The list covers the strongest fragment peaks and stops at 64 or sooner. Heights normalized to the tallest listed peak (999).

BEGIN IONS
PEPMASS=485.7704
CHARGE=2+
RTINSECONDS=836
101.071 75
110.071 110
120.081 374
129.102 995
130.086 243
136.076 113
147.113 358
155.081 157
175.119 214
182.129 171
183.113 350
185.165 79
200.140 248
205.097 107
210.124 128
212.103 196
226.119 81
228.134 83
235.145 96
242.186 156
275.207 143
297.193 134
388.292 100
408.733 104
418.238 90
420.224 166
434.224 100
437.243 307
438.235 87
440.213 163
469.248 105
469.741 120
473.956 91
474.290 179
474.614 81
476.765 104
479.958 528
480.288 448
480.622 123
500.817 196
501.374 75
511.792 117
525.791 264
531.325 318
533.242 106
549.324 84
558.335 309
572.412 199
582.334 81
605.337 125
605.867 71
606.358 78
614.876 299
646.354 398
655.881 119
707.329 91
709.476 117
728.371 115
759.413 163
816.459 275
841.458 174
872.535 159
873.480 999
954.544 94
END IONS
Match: PGGLDLKDR - very high
Theoretical neutral mass: 969.5243 Da | Error: +2.0 ppm | Share of listed intensity explained: 27% | Backbone bonds with an ion: 7 of 8 | Order not shown by the fragments: K7-D8
Ions assigned:
873.480 → y_8
646.354 → y_5
531.325 → y_4
437.243 → y_8 2+
816.459 → y_7
175.119 → y_1
212.103 → b_3
440.213 → b_5
155.081 → b_2
408.733 → y_7 2+
476.765 → parent-H2O 2+
418.238 → y_3
228.134 → int. GGL

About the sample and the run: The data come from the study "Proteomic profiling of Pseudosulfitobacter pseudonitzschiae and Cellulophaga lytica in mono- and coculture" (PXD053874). Species listed for the study: Cellulophaga lytica and Pseudosulfitobacter pseudonitzschiae. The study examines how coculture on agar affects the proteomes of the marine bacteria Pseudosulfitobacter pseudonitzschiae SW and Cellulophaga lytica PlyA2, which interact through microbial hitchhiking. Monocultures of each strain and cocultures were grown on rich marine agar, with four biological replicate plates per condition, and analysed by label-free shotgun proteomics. The sample: material: cells from agar colonies; medium: RMAR agar (1.2% agar). Protease for the digest: trypsin. Instrument = Orbitrap Exploris 480; fragmentation = HCD.